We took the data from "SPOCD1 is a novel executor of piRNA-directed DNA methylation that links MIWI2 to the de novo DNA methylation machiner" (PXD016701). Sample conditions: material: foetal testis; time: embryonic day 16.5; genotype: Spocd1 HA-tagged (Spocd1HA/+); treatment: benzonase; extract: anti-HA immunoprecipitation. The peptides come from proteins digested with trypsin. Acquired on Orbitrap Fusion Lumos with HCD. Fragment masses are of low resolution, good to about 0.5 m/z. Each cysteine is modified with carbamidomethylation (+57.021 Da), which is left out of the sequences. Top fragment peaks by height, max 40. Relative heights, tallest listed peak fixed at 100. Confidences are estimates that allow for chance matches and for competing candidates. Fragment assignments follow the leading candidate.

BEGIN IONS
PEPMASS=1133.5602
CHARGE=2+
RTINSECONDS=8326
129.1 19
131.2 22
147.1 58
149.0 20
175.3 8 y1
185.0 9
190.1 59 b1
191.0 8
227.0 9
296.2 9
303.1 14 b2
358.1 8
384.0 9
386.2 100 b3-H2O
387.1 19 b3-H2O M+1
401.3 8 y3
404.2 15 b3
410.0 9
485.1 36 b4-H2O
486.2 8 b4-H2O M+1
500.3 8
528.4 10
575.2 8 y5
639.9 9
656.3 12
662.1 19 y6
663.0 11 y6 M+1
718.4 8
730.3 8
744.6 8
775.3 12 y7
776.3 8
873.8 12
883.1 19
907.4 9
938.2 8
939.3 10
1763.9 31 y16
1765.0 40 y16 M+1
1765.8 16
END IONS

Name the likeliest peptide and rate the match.
[+42.0106]-M[+15.9949]LTVPEMGLQGLYISSSPER (near certain, 99%)

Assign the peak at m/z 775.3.
At m/z 775.3 the ion is y7, which denotes the last 7 residues (ISSSPER), charge 1+.